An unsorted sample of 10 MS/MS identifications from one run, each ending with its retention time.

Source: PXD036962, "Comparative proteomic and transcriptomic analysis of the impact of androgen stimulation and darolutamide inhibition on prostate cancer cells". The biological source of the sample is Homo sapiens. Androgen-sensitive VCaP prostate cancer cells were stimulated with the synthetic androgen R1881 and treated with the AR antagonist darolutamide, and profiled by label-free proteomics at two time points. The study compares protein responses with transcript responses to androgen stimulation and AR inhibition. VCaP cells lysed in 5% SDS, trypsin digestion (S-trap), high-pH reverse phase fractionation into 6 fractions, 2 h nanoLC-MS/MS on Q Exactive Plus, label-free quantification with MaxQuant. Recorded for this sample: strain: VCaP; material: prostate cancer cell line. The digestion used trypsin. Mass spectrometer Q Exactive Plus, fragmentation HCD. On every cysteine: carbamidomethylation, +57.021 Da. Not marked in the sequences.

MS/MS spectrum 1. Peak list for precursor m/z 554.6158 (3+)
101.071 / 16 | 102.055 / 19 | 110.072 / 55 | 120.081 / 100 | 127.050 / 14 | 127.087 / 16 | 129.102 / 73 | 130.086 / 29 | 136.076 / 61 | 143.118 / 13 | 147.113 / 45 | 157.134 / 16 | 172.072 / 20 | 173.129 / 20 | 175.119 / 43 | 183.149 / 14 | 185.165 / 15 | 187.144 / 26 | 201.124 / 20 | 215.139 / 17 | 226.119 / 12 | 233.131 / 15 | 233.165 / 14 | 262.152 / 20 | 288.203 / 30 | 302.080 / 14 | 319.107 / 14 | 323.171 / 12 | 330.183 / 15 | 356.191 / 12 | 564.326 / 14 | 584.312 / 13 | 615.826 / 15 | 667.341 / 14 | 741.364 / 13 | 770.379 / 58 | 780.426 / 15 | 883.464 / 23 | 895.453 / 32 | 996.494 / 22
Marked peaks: y1 = 147.11, y5 = 584.31, y7 = 770.38, y8 = 883.46, y11²⁺ = 615.83, b2 = 172.07, b3 = 319.11, y1-H2O = 129.10, y1-NH3 = 130.09, b3-NH3 = 302.08, imm(E) = 102.06, imm(H) = 110.07, imm(F) = 120.08
Peptide: GNM(ox)LFSLIGEGHKDK
Reliability: 0.99
RT (min): 56.8

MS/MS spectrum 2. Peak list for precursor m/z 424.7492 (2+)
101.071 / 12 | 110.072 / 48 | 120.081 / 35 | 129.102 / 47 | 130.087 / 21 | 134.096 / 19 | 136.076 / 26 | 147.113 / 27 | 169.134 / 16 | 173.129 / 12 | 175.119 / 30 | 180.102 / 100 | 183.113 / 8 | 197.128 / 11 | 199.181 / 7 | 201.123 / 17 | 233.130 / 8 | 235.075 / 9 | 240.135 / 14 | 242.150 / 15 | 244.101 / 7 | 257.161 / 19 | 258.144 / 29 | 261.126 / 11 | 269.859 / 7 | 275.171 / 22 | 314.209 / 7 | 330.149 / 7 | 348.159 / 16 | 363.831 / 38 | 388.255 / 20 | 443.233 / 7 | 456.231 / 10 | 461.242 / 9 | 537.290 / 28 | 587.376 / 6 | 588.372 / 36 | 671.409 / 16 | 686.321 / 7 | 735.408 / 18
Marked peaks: y1 = 147.11, y2 = 275.17, y3 = 388.26, y5 = 588.37, y6 = 735.41, b2 = 261.13, b3 = 348.16, b4 = 461.24, y1-H2O = 129.10, y1-NH3 = 130.09, y2-H2O = 257.16, y2-NH3 = 258.14, y6-CH4SO = 671.41, b2-CH4SO = 197.13, b3-H2O = 330.15, b4-H2O = 443.23, a2 = 233.13, internal-SLI = 314.21, imm(Q) = 101.07
Peptide: LM(ox)SLIQK
Reliability: 0.99
RT (min): 40.6

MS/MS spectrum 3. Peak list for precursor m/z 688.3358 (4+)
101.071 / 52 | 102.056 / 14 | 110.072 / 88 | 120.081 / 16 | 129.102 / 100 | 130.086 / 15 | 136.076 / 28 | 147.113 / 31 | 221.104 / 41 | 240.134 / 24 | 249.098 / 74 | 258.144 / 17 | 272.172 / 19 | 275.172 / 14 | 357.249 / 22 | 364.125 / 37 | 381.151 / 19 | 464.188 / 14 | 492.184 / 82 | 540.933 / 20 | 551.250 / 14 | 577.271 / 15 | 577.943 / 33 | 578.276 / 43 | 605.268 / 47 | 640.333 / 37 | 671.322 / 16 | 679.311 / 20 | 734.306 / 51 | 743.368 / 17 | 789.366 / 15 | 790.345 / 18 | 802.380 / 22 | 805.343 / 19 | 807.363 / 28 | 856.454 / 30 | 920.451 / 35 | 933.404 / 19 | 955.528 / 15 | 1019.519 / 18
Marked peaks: y1 = 147.11, y2 = 275.17, y4 = 551.25, y5 = 679.31, y6 = 807.36, y7 = 920.45, y8 = 1019.52, b2 = 249.10, b3 = 364.13, b4 = 492.18, b5 = 605.27, b6 = 734.31, b7 = 805.34, b8 = 933.40, b13²⁺ = 802.38, b14³⁺ = 577.94, y1-H2O = 129.10, y1-NH3 = 130.09, y2-NH3 = 258.14, y6-CH4SO = 743.37, y6-NH3 = 790.35, y7-CH4SO = 856.45, a2 = 221.10, a4 = 464.19, a5 = 577.27, internal-HDQ = 381.15, imm(Q) = 101.07, imm(E) = 102.06, imm(H) = 110.07, imm(Y) = 136.08, b14³⁺ M+1 = 578.28
Peptide: (pyro)-QHDQLEAQKLEYHQVIQQM(ox)EQK
Reliability: 0.99
RT (min): 45.4

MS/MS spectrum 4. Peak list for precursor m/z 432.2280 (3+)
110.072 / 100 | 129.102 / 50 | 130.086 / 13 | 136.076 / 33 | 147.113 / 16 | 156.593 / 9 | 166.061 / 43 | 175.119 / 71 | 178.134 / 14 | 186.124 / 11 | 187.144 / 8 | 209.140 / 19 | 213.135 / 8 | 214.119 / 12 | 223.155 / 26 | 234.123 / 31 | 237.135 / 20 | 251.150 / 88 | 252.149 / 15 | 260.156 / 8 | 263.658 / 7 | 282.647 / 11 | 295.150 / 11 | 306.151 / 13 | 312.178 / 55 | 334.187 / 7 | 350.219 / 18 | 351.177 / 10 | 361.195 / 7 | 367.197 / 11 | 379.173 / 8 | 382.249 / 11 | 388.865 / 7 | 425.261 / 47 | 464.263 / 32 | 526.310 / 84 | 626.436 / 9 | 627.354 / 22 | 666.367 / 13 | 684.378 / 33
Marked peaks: y1 = 175.12, y2 = 312.18, y2²⁺ = 156.59, y3 = 425.26, y3²⁺ = 213.14, y4 = 526.31, y4²⁺ = 263.66, y5 = 627.35, y6 = 684.38, b2 = 251.15, b3 = 350.22, b4 = 464.26, b5²⁺ = 306.15, y2-NH3 = 295.15, y6-H2O = 666.37, a2 = 223.16, internal-VN-CO = 186.12, internal-HV-CO = 209.14, internal-VN = 214.12, internal-HV = 237.14, internal-HVN = 351.18, imm(H) = 110.07
Peptide: LHVNM(ox)GTTLHR
Reliability: 0.99
RT (min): 26.3

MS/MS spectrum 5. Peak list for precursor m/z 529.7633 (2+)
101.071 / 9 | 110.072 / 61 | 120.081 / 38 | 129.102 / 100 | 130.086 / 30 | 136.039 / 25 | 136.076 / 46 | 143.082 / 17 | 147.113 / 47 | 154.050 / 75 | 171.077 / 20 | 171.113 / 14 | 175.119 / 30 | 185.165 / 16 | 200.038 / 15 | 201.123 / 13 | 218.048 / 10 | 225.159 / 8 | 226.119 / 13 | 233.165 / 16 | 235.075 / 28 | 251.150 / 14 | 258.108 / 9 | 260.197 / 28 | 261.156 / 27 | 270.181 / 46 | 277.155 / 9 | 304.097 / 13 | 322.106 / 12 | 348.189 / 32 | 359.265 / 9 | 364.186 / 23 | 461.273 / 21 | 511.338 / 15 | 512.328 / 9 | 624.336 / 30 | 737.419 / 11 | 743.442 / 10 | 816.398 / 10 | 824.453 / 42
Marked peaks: y1 = 147.11, y2 = 261.16, y3 = 348.19, y4 = 461.27, y5 = 624.34, y6 = 737.42, y7 = 824.45, b2 = 235.08, b3 = 322.11, y1-H2O = 129.10, y1-NH3 = 130.09, b2-CH4SO = 171.08, b3-CH4SO = 258.11, b3-H2O = 304.10, internal-SLY = 364.19, imm(Y) = 136.08
Peptide: SM(ox)SLYLSNK
Reliability: 0.99
RT (min): 38.6

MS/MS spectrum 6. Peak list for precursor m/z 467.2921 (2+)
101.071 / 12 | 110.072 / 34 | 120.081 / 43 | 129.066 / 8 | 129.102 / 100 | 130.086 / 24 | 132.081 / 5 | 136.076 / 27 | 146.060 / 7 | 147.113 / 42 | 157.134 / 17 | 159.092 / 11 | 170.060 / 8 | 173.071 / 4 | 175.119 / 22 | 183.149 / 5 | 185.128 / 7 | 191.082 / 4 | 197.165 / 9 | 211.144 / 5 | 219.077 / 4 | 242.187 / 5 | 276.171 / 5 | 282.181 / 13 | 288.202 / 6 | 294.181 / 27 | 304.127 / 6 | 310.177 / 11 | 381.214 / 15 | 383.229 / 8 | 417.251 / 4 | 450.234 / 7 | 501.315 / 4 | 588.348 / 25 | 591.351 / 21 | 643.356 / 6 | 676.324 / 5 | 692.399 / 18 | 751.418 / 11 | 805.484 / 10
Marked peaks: y1 = 147.11, y2 = 310.18, y3 = 381.21, y5 = 591.35, y6 = 692.40, y7 = 805.48, b2 = 242.19, y1-H2O = 129.10, y1-NH3 = 130.09, internal-PLA = 282.18, internal-TPLA = 383.23, imm(Y) = 136.08
Peptide: KLTPLAYK
Reliability: 0.99
RT (min): 37.8

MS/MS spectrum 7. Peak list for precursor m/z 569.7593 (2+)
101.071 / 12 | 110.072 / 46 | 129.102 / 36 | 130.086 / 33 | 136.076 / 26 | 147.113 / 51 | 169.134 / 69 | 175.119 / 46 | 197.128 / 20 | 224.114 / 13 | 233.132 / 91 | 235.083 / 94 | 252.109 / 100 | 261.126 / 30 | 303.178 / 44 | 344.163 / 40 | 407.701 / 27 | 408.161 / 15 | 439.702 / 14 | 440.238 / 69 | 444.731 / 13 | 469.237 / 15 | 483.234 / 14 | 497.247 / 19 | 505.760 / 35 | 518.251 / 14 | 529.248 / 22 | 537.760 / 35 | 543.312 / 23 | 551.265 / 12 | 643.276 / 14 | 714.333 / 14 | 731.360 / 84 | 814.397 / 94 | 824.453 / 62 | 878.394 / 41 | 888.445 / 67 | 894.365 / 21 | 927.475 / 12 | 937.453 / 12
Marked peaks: y1 = 175.12, y2 = 303.18, y3 = 440.24, y5 = 731.36, y6 = 878.39, y6²⁺ = 439.70, b2 = 261.13, b3 = 408.16, y4-NH3 = 551.27, y5-NH3 = 714.33, y6-CH4SO = 814.40, y6-CH4SO²⁺ = 407.70, y7-CH4SO = 927.48, b2-CH4SO = 197.13, b3-CH4SO = 344.16, a2 = 233.13, prec-CH4SO²⁺ = 537.76, imm(Q) = 101.07, imm(H) = 110.07, imm(Y) = 136.08
Peptide: M(ox)LM(ox)YQHQR
Reliability: 0.99
RT (min): 20.7

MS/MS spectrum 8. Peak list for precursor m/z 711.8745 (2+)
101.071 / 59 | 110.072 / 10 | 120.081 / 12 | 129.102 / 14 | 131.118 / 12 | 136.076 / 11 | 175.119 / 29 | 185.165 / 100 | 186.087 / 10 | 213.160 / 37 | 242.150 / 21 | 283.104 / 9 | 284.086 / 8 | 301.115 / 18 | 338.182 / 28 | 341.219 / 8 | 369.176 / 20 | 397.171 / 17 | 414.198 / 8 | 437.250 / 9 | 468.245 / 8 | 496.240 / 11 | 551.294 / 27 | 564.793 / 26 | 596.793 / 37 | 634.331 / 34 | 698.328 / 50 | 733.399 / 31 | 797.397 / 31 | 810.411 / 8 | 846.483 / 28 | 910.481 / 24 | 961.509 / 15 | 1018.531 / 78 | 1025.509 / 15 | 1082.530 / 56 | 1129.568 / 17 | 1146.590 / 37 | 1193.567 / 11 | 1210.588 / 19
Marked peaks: y1 = 175.12, y2 = 338.18, y3 = 437.25, y4 = 551.29, y5 = 698.33, y6 = 797.40, y7 = 910.48, y8 = 1025.51, y9 = 1082.53, y10 = 1210.59, b2 = 213.16, b3 = 341.22, y5-CH4SO = 634.33, y6-CH4SO = 733.40, y7-CH4SO = 846.48, y8-CH4SO = 961.51, y9-CH4SO = 1018.53, y10-CH4SO = 1146.59, y10-NH3 = 1193.57, y10-H2O²⁺ = 596.79, b5-NH3 = 496.24, a2 = 185.17, internal-QG = 186.09, internal-LQ = 242.15, internal-QGD = 301.12, internal-LQGD = 414.20, imm(Q) = 101.07, imm(Y) = 136.08
Peptide: VLQGDLVM(ox)NVYR
Reliability: 0.99
RT (min): 55.9

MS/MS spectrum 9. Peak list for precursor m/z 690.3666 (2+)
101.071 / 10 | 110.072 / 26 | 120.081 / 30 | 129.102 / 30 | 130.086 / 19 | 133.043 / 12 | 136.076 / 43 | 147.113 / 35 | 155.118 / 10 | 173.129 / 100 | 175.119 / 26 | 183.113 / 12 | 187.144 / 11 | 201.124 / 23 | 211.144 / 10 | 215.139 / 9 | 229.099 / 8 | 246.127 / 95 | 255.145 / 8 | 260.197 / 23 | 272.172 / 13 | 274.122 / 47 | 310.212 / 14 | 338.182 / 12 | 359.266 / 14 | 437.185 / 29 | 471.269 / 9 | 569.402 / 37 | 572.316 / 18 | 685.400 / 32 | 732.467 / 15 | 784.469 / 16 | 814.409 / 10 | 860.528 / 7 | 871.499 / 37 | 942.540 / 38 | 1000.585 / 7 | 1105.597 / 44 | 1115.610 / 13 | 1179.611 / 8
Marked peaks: y1 = 147.11, y2 = 260.20, y3 = 359.27, y5 = 569.40, y6 = 732.47, y7 = 860.53, y10 = 1179.61, b2 = 201.12, y1-H2O = 129.10, y1-NH3 = 130.09, y9-CH4SO = 1000.59, y10-CH4SO = 1115.61, b2-H2O = 183.11, a2 = 173.13, internal-PIV = 310.21, imm(Q) = 101.07, imm(Y) = 136.08
Peptide: SIDGM(ox)QYPIVIK
Reliability: 0.99
Probably mixed in: CLYASVLTAQPR, charge 2, m/z 689.86; its peaks: y1 = 175.12, y2 = 272.17, b2 = 274.12, b3 = 437.19, y4 = 471.27, y5 = 572.32, y6 = 685.40, y7 = 784.47, y8 = 871.50, y9 = 942.54, y10 = 1105.60
RT (min): 58.3

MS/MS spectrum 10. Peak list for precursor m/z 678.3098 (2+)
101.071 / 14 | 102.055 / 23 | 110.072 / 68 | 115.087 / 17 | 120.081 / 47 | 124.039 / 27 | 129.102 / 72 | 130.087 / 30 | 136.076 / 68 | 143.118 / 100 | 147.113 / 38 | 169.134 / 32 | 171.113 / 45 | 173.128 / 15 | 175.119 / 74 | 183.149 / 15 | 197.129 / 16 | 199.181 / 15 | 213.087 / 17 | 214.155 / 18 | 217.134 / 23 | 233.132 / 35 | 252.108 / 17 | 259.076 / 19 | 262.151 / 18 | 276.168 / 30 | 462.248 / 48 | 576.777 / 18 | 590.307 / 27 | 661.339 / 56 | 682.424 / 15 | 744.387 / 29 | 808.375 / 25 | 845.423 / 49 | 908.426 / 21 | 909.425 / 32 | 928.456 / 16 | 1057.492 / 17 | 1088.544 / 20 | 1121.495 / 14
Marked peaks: y1 = 175.12, y2 = 276.17, y3 = 462.25, y4 = 590.31, y5 = 661.34, y6 = 808.38, y7 = 909.43, b2 = 171.11, y7-CH4SO = 845.42, a2 = 143.12, imm(Q) = 101.07, imm(E) = 102.06
Peptide: GIEM(ox)TM(ox)AQWTR
Reliability: 0.99
RT (min): 42.2